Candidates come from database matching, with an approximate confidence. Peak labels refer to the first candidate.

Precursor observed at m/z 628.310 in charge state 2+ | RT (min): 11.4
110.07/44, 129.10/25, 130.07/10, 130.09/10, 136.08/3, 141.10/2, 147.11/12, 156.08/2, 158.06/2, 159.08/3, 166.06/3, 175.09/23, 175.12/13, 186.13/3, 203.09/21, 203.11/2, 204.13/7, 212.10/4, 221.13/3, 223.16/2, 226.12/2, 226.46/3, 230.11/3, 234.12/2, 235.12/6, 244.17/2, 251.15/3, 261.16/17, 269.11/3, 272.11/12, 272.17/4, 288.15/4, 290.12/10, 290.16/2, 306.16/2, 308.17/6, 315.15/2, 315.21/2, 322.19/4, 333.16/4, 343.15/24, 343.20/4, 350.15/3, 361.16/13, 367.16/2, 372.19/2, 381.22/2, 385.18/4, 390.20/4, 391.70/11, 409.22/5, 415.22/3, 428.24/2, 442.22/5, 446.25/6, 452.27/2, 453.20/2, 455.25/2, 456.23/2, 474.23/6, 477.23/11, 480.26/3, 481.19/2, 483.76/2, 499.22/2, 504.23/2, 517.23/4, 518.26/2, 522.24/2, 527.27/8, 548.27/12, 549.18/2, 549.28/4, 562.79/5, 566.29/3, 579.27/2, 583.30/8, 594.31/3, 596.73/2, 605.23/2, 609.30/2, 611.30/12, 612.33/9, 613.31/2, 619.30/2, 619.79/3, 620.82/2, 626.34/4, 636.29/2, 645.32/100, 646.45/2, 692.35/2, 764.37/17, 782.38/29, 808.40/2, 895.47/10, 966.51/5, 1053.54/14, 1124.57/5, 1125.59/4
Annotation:
147.11	y1 +K
204.13	y2 +G
261.16	y3 +G
390.20	y4 +E
477.23	y5 +S
548.27	y6 +A
645.32	y7 +P
782.38	y8 +H
391.70	y8++
895.47	y9 +I
966.51	y10 +A
483.76	y10++
1053.54	y11 +S
527.27	y11++
1124.57	y12 +A
562.79	y12++
203.09	b2 +MA
290.12	b3 +S
361.16	b4 +A
474.23	b5 +I
611.30	b6 +H
306.16	b6++
129.10	y1-H2O
130.09	y1-NH3
186.13	y2-H2O
372.19	y4-H2O
764.37	y8-H2O
518.26	y11-H2O++
272.11	b3-H2O
343.15	b4-H2O
456.23	b5-H2O
175.09	a2
333.16	a4
446.25	a5
583.30	a6
619.30	parent-H2O++
619.79	parent-NH3++
159.08	internal-AS
212.10	internal-ASA-H2O
223.16	internal-IH-CO
230.11	internal-ASA
235.12	internal-HP
251.15	internal-IH
322.19	internal-AIH
343.20	internal-ASAI
385.18	internal-PASE
409.22	internal-SAIH
499.22	internal-PASEGG
110.07	H immonium
ID: MASAIHPASEGGK [very high]
Mods: none
Chemical formula: C52H86N16O18S
Theoretical neutral mass: 1254.6027 Da
Intensity explained: 77%
Backbone bonds with an ion: 12 of 12
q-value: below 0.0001
Measured neutral mass: 1254.605 Da
Stretches of unproven order: none

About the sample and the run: Digestion of the proteins employed trypsin. Fragmentation | HCD.